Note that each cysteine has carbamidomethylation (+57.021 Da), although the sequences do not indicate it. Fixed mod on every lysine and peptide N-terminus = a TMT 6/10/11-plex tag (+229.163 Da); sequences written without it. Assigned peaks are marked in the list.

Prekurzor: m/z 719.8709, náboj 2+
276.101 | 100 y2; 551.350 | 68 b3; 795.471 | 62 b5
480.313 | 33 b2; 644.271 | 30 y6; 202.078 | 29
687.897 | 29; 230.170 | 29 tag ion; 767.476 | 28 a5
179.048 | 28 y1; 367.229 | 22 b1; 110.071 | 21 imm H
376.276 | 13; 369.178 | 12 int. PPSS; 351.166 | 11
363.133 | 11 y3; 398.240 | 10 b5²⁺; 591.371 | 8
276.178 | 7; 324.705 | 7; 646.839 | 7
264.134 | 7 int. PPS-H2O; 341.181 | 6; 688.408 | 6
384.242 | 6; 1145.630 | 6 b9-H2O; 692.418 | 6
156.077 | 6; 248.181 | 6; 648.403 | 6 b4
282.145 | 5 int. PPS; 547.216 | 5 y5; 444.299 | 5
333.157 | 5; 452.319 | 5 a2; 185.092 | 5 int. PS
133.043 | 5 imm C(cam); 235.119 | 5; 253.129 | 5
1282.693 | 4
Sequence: HLAPFPPSSPC
Assignment confidence: 0.99
Competing matches: nothing close
Modified residues: only the fixed ones
Molecular formula: C63[13C]4H100N15[15N]O17S
Backbone bonds with an ion: 9 of 10
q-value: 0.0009
Stretches of unproven order: P7-S8

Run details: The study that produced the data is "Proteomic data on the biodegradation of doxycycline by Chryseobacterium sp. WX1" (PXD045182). The sample under study is from Chryseobacterium sp. P567. Recorded for this sample: strain: WX1; material: cells; time: 24 h; medium: doxycycline degradation medium. Digestion enzyme: trypsin. Setup: Orbitrap Exploris 480, HCD.